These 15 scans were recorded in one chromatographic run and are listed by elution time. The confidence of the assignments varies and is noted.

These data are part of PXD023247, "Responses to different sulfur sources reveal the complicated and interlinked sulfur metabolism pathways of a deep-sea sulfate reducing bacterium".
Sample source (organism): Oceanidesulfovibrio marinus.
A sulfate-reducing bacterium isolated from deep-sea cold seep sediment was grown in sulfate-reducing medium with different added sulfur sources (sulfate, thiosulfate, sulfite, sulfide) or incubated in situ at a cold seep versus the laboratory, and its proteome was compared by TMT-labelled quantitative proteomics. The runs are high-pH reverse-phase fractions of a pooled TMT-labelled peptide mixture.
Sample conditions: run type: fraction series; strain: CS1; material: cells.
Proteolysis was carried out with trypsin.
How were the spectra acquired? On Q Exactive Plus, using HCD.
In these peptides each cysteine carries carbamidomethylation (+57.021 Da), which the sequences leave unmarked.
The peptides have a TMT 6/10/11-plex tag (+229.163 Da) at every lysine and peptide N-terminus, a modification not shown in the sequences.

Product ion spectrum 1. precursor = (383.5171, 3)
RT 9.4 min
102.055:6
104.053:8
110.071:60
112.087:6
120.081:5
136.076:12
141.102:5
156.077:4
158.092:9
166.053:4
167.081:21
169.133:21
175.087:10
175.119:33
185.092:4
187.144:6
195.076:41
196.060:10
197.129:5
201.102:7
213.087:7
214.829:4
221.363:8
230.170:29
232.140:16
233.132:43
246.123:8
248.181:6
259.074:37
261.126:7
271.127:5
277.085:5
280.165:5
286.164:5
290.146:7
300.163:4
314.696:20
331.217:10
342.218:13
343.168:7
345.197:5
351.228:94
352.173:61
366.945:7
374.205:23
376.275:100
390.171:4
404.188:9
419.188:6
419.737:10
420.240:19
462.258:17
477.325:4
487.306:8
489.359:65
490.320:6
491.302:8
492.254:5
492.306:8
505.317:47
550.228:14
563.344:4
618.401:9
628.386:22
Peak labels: 175.119: y1 +R, 290.146: y2 +D, 419.188: y3 +E, 550.228: y4 +M, 331.217: b1 +T, 462.258: b2 +M, 300.163: b3²⁺ +H, 158.092: y1-NH3, 102.055: immonium E, 104.053: immonium M, 110.071: immonium H, 112.087: immonium R-NH3, 230.170: cleaved tag
Best match: TMHMEDR
Estimated probability: 80%

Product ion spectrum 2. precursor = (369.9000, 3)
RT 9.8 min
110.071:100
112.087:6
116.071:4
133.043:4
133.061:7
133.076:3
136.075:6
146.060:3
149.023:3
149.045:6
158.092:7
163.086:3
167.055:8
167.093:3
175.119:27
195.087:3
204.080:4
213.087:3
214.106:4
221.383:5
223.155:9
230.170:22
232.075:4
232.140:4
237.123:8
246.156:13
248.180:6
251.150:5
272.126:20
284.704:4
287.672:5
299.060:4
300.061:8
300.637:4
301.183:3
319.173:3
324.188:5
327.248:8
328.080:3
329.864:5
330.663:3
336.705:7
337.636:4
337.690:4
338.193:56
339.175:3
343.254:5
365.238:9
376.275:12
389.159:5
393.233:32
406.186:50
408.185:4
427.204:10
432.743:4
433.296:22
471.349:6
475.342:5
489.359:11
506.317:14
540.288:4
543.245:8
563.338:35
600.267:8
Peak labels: no assignments
Best match: no peptide assigned

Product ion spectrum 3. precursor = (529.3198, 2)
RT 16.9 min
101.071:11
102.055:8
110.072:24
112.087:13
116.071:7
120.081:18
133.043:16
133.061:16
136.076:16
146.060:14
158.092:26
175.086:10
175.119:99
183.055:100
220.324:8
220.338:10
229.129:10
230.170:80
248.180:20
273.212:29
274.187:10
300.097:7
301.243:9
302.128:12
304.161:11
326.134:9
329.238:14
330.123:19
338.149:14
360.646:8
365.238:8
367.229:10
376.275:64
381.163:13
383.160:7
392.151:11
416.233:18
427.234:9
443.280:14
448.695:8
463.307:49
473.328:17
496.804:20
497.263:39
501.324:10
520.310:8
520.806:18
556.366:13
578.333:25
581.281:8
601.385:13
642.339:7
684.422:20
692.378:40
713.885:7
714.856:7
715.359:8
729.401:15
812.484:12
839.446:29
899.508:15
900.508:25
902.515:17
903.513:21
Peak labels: 175.119: y1 +R, 729.401: y6, 329.238: b1 +V, 443.280: b2 +N, 556.366: b3 +L, 684.422: b4 +Q, 812.484: b5 +Q, 158.092: y1-NH3, 229.129: y2-NH3, 301.243: a1, 520.310: precursor-H2O²⁺, 520.806: precursor-NH3²⁺, 101.071: immonium Q, 112.087: immonium R-NH3, 230.170: cleaved tag
Best match: VNLQQAR
Estimated probability: 98%
PTMs: only the fixed ones | Monoisotopic mass: 1056.6243 Da | Termini: one end was not made by the enzyme

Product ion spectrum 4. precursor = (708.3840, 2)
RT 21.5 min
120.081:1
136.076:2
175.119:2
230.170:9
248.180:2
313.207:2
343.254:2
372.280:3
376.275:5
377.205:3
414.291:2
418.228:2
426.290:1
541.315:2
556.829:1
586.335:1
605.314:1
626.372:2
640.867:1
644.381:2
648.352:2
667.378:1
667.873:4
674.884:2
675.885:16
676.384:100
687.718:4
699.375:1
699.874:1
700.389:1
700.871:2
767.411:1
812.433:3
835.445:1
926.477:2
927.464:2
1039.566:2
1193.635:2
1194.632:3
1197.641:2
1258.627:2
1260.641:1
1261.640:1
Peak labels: 376.275: y1 +K, 626.372: y3 +SY, 812.433: y5 +GE, 926.477: y6 +N, 1039.566: y7 +I, 377.205: b1 +M[Oxidation], 426.290: b2-CH4SO, 676.384: precursor-CH4SO²⁺, 699.375: precursor-H2O²⁺, 699.874: precursor-NH3²⁺, 136.076: immonium Y, 230.170: cleaved tag
Best match: M[Oxidation]INGESYK
Estimated probability: 85%
PTMs: oxidation on M1 | Monoisotopic mass: 1414.7532 Da | Termini: one end was not made by the enzyme

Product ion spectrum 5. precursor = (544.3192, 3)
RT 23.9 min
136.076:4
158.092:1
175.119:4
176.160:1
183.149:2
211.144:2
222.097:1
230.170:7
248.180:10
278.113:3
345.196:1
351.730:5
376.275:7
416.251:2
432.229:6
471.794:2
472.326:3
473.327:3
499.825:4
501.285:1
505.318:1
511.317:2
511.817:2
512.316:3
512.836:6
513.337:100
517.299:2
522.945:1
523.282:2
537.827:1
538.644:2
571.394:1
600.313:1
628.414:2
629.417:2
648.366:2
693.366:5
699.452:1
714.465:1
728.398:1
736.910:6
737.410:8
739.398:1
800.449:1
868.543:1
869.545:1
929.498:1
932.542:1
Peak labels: 376.275: y1 +K, 800.449: y4 +YNF, 929.498: y5 +E, 351.730: b2²⁺ +KD, 416.251: b3²⁺ +E, 538.644: precursor-NH3³⁺, 136.076: immonium Y, 230.170: cleaved tag
Best match: KDEYNFK
Estimated probability: 25%

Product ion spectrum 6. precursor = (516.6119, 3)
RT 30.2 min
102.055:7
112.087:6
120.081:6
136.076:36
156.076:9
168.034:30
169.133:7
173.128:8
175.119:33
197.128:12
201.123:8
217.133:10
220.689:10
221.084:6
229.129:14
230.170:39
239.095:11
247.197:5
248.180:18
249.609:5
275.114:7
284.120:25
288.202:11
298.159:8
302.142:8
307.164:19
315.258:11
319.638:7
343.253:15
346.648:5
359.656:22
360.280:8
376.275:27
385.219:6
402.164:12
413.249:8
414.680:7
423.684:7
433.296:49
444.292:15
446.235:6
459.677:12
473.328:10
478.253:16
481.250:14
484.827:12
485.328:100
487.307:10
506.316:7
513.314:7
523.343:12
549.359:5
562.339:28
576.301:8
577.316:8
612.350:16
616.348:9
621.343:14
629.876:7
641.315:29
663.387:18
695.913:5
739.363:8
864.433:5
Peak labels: 376.275: y1 +K, 433.296: y2 +G, 562.339: y3 +E, 663.387: y4 +T, 478.253: b2 +M[Oxidation]T, 641.315: b3 +Y, 577.316: b3-CH4SO, 102.055: immonium E, 120.081: immonium F, 136.076: immonium Y, 230.170: cleaved tag
Best match: M[Oxidation]TYPFTEGK
Estimated probability: 99%
PTMs: oxidation on M1 | Monoisotopic mass: 1546.8107 Da | Termini: one end was not made by the enzyme

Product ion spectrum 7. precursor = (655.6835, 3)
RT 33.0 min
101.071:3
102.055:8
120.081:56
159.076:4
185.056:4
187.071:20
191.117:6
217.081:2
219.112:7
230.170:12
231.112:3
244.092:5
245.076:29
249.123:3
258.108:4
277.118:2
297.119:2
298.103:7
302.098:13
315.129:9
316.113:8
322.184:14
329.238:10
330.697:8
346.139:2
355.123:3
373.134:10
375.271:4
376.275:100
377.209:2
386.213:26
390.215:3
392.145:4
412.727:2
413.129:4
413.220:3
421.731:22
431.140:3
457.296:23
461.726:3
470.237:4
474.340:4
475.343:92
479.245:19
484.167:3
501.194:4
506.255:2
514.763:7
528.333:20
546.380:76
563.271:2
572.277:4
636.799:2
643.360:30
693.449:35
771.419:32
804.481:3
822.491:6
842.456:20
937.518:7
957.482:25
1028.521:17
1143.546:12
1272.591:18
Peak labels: 376.275: y1 +K, 475.343: y2 +V, 546.380: y3 +A, 693.449: y4 +F, 822.491: y5 +E, 937.518: y6 +D, 329.238: b1 +V, 457.296: b2 +Q, 528.333: b3 +A, 643.360: b4 +D, 771.419: b5 +Q, 842.456: b6 +A, 957.482: b7 +D, 1028.521: b8 +A, 1143.546: b9 +D, 1272.591: b10 +E, 804.481: y5-H2O, 159.076: internal-AD-CO, 187.071: internal-AD, 191.117: internal-FA-CO, 217.081: internal-DE-CO, 219.112: internal-FA, 244.092: internal-DQ, 245.076: internal-DE, 249.123: internal-EF-CO, 258.108: internal-ADA, 277.118: internal-EF, 298.103: internal-ADE-H2O, 302.098: internal-DAD, 315.129: internal-QAD, 316.113: internal-ADE, 373.134: internal-ADAD, 392.145: internal-DEF, 431.140: internal-DADE, 101.071: immonium Q, 102.055: immonium E, 120.081: immonium F, 230.170: cleaved tag
Best match: VQADQADADEFAVK
Estimated probability: 99%
PTMs: only the fixed ones | Monoisotopic mass: 1964.0257 Da | Termini: one end was not made by the enzyme

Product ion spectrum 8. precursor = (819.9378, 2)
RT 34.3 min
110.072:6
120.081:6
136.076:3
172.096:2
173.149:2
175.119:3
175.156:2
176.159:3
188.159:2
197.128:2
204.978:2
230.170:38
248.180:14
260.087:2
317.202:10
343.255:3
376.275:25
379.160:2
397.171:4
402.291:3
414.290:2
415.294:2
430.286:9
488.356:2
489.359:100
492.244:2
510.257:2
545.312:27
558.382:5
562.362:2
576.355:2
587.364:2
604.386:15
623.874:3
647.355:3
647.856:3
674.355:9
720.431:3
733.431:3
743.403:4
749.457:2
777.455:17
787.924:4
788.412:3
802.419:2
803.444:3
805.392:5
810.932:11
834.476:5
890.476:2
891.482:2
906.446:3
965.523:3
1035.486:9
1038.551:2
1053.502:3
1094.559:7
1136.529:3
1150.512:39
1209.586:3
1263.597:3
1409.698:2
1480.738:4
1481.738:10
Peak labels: 376.275: y1 +K, 489.359: y2 +L, 604.386: y3 +N[Deamidated], 733.431: y4 +E, 834.476: y5 +T, 965.523: y6 +M, 1094.559: y7 +E, 1209.586: y8 +D, 317.202: b1 +S, 430.286: b2 +I, 545.312: b3 +D, 674.355: b4 +E, 805.392: b5 +M, 906.446: b6 +T, 1035.486: b7 +E, 1150.512: b8 +N[Deamidated], 1263.597: b9 +L, 587.364: y3-NH3, 402.291: a2, 810.932: precursor-H2O²⁺, 230.170: cleaved tag
Best match: SIDEMTEN[Deamidated]LK
Estimated probability: 99%
PTMs: deamidation on N8 | Monoisotopic mass: 1637.8588 Da

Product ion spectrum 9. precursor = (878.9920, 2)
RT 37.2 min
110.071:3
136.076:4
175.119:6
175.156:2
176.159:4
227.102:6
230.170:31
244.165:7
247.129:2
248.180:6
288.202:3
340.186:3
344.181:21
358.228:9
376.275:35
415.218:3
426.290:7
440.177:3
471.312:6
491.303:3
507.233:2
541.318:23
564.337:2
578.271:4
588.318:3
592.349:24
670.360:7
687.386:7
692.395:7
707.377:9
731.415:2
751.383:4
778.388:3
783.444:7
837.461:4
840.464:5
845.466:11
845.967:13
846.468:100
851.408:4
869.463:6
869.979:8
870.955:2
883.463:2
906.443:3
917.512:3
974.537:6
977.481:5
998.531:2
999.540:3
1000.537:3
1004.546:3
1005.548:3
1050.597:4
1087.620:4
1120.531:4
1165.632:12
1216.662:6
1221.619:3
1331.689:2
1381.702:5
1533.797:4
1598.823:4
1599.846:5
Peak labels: 376.275: y1 +K, 491.303: y2 +D, 592.349: y3 +T, 707.377: y4 +D, 917.512: y6 +PI, 974.537: y7 +G, 1087.620: y8 +L, 1216.662: y9 +E, 1331.689: y10 +D, 426.290: b2 +PV, 541.318: b3 +D, 670.360: b4 +E, 783.444: b5 +L, 840.464: b6 +G, 1050.597: b8 +PI, 1165.632: b9 +D, 1381.702: b11 +TD, 869.979: precursor-H2O²⁺, 230.170: cleaved tag
Best match: PVDELGPIDTDK
Estimated probability: 99%
PTMs: only the fixed ones | Monoisotopic mass: 1755.9660 Da

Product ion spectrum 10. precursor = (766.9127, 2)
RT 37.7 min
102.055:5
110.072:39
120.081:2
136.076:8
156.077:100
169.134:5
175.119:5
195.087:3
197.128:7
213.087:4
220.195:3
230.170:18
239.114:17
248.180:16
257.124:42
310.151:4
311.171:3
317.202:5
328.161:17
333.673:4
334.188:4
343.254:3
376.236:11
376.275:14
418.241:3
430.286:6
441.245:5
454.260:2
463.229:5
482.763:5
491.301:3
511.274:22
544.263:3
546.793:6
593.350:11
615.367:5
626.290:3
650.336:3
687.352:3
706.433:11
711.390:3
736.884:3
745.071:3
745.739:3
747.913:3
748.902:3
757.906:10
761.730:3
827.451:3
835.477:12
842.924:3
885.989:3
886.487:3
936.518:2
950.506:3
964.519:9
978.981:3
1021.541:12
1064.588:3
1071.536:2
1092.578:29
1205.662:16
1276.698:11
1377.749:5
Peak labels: 156.077: y1 +H, 257.124: y2 +T, 328.161: y3 +A, 441.245: y4 +L, 317.202: b1 +S, 430.286: b2 +L, 593.350: b3 +Y, 706.433: b4 +L, 835.477: b5 +E, 964.519: b6 +E, 1021.541: b7 +G, 1092.578: b8 +A, 1205.662: b9 +L, 1276.698: b10 +A, 1377.749: b11 +T, 239.114: y2-H2O, 310.151: y3-H2O, 936.518: a6, 1064.588: a8, 757.906: precursor-H2O²⁺, 102.055: immonium E, 110.072: immonium H, 136.076: immonium Y, 230.170: cleaved tag
Best match: SLYLEEGALATH
Estimated probability: 99%
PTMs: only the fixed ones | Monoisotopic mass: 1531.8085 Da | Termini: one end was not made by the enzyme

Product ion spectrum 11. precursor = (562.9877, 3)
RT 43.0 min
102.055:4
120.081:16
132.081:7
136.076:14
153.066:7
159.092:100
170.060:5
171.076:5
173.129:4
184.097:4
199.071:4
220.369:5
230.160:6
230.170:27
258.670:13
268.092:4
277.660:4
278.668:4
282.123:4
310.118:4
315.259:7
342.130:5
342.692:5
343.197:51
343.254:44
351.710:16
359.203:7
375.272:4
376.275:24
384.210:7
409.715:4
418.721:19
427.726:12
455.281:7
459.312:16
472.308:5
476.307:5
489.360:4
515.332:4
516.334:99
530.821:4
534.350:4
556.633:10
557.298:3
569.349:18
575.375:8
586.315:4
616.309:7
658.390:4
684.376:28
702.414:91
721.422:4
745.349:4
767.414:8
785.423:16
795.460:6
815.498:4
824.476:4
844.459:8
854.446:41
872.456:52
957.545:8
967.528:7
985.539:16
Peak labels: 376.275: y1 +K, 459.312: y2 +T[Dehydrated], 230.160: y2²⁺, 516.334: y3 +G, 258.670: y3²⁺, 702.414: y4 +W, 351.710: y4²⁺, 815.498: y5 +I, 343.254: b1 +L, 569.349: b3 +PE, 684.376: b4 +D, 785.423: b5 +T, 872.456: b6 +S, 985.539: b7 +I, 343.197: y4-NH3²⁺, 767.414: b5-H2O, 854.446: b6-H2O, 967.528: b7-H2O, 315.259: a1, 844.459: a6, 957.545: a7, 342.130: internal-PED, 102.055: immonium E, 159.092: immonium W, 230.170: cleaved tag
Best match: LPEDTSIWGT[Dehydrated]K
Estimated probability: 90%
PTMs: dehydration on T10 | Monoisotopic mass: 1685.9394 Da

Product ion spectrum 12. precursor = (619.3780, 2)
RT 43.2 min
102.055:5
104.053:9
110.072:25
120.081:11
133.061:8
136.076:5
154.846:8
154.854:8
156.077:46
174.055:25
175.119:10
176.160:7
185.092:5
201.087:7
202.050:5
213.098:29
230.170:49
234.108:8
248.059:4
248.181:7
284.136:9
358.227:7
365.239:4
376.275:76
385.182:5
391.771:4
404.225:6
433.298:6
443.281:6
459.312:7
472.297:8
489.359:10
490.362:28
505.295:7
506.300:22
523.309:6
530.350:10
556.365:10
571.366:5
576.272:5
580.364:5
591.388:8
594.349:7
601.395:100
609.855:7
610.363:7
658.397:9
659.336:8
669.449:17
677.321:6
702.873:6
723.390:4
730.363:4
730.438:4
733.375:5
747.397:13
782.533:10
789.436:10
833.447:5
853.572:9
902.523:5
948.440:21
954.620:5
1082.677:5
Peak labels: 156.077: y1 +H, 213.098: y2 +G, 284.136: y3 +A, 385.182: y4 +T, 443.281: b2 +NV, 556.365: b3 +L, 669.449: b4 +L, 782.533: b5 +L, 853.572: b6 +A, 954.620: b7 +T, 1082.677: b9 +AG, 110.072: immonium H, 230.170: cleaved tag
Best match: NVLLLATAGH
Estimated probability: 99%
PTMs: only the fixed ones | Monoisotopic mass: 1236.7393 Da | Termini: one end was not made by the enzyme

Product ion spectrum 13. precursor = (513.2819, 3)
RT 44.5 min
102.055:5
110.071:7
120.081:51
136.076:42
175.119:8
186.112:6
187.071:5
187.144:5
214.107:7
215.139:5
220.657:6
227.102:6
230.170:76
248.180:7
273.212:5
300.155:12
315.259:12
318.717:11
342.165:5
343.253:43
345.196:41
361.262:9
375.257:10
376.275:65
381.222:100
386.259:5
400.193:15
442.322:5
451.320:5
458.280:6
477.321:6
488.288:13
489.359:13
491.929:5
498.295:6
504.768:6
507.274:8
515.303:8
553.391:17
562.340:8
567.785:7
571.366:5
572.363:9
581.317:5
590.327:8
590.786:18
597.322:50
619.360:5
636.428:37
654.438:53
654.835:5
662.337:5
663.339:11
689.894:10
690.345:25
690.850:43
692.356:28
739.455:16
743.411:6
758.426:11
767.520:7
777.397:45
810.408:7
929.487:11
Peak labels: 376.275: y1 +K, 489.359: y2 +L, 739.455: y4 +SY, 597.322: y8²⁺, 345.196: b1 +D, 458.280: b2 +L, 515.303: b3 +G, 507.274: precursor-H2O³⁺, 120.081: immonium F, 136.076: immonium Y, 230.170: cleaved tag
Best match: DLGFDSYLK and a sodium ion in place of a proton (+21.982 Da), position not fixed by the fragments
Estimated probability: 90%

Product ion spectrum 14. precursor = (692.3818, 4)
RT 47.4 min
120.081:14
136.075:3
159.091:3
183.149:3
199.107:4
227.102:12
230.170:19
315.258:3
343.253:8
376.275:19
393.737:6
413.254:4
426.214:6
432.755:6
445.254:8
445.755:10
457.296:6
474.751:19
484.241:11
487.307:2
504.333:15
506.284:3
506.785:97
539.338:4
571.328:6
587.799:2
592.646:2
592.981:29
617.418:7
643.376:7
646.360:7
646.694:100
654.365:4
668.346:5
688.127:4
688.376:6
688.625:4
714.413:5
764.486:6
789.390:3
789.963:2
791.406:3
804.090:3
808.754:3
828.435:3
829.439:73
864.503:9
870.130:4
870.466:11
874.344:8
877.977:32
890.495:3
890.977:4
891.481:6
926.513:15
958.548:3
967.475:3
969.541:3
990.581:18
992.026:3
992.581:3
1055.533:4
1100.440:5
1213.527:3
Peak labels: 376.275: y1 +K, 504.333: y2 +Q, 617.418: y3 +L, 764.486: y4 +F, 506.785: y6²⁺ +PE[Cation:Na], 571.328: y10³⁺, 969.541: y12²⁺ +PE, 646.694: y12³⁺, 808.754: y16³⁺, 343.253: b1 +I, 457.296: b2 +N, 643.376: b3 +W, 714.413: b4 +A, 829.439: b5 +D, 1055.533: b7 +PE, 877.977: b11²⁺, 487.307: y2-NH3, 315.258: a1, 688.127: precursor-NH3⁴⁺, 199.107: internal-PE-CO, 227.102: internal-PE, 926.513: internal-PEINKD, 120.081: immonium F, 159.091: immonium W, 230.170: cleaved tag, 688.376: precursor-NH3⁴⁺ 13C, 688.625: precursor-NH3⁴⁺ 13C2
Best match: INWADPEINKDPEFLQK, carrying a sodium ion in place of a proton (+21.982 Da) at an undetermined site
Estimated probability: 90%

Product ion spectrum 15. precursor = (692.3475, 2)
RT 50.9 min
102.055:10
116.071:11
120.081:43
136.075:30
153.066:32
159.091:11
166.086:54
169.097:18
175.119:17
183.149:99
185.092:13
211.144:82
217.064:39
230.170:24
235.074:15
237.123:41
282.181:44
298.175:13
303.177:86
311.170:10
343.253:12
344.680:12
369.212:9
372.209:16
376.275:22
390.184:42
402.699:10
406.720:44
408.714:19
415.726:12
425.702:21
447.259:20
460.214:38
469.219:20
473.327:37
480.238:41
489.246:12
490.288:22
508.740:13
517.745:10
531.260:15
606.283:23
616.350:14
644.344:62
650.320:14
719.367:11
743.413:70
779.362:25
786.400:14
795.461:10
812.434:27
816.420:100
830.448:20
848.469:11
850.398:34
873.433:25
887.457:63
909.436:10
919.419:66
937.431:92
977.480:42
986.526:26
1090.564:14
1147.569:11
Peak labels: 166.086: y1 +F, 237.123: y2 +A, 447.259: y4 +PL, 343.253: b1 +L, 490.288: b2 +M[Oxidation], 650.320: b3 +C, 779.362: b4 +E, 850.398: b5 +A, 937.431: b6 +S, 1147.569: b8 +PL, 786.400: b5-CH4SO, 873.433: b6-CH4SO, 919.419: b6-H2O, 909.436: a6, 282.181: internal-PLA, 298.175: internal-SPL, 369.212: internal-ASPL, 102.055: immonium E, 120.081: immonium F, 230.170: cleaved tag
Best match: LM[Oxidation]CEASPLAF
Estimated probability: 99%
PTMs: oxidation on M2 | Monoisotopic mass: 1382.6777 Da | Termini: one end was not made by the enzyme